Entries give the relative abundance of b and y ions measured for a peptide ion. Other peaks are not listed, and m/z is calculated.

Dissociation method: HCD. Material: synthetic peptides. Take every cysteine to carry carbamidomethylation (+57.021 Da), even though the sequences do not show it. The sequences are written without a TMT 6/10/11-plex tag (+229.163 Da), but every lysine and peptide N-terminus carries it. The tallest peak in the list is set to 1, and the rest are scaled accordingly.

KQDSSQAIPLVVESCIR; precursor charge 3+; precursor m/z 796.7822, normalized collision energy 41
175.119	0.10 y1
288.203	0.01 y2
415.760	0.32 b3++
459.276	0.07 b4++
502.792	0.16 b5++
535.266	0.14 y4
566.822	1.00 b6++
587.428	0.03 b1
593.337	0.04 y10++
602.340	0.66 b7++
658.882	0.12 b8++
664.308	0.08 y5
763.377	0.14 y6
862.445	0.19 y7
975.529	0.13 y8
1004.578	0.06 b5
1072.582	0.68 y9
1132.636	0.10 b6
1185.666	0.05 y10
1203.673	0.09 b7
1256.703	0.04 y11
1316.757	0.02 b8
1558.826	0.03 y14

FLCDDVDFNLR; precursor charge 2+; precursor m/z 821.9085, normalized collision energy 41
175.119	0.57 y1
288.203	0.13 y2
377.239	0.57 b1
402.246	0.08 y3
490.323	0.25 b2
549.314	1.00 y4
650.353	0.11 b3
664.341	0.07 y5
763.410	0.30 y6
765.380	0.19 b4
878.437	0.18 y7
880.407	0.45 b5
979.476	0.04 b6
993.464	0.04 y8
1094.503	0.26 b7
1153.494	0.05 y9
1241.571	0.02 b8
1266.578	0.05 y10
1355.614	0.02 b9

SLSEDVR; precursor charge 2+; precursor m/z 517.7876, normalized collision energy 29
175.119	0.05 y1
274.187	1.00 y2
317.202	0.02 b1
389.214	0.02 y3
430.286	0.02 b2
646.361	0.03 b4
718.373	0.01 y6
761.388	1.00 b5
860.456	0.03 b6